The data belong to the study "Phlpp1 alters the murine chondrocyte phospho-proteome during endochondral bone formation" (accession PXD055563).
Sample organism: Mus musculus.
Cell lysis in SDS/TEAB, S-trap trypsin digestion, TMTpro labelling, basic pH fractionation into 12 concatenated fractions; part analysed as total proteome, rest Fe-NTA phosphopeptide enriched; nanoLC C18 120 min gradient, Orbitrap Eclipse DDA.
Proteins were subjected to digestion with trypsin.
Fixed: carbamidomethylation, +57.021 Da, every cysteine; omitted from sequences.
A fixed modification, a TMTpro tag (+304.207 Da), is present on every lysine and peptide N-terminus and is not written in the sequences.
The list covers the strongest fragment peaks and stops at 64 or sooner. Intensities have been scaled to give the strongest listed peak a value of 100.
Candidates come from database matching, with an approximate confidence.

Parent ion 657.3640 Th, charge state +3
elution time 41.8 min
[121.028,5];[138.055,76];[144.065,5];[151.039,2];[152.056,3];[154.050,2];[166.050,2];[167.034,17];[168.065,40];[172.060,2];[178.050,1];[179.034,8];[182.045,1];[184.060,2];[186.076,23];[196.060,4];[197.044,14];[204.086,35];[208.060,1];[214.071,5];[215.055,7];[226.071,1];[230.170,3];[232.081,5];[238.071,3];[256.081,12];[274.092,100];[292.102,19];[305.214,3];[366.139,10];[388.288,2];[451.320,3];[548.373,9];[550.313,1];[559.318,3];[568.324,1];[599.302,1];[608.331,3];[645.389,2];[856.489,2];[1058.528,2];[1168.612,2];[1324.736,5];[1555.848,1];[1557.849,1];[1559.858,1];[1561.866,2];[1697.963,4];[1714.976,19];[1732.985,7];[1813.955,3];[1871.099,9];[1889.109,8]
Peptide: SSSAGKES(+79.97)PK (very weak) / S(+79.97)SSAGKESPK (very weak) / SS(+79.97)SAGKESPK (very weak) / SSS(+79.97)AGKESPK (very weak)
Neutral mass: 1969.070 Da
Peak labels, assuming the first: 451.320 -> y1; 548.373 -> y2; 1324.736 -> b8-98; 305.214 -> intact tag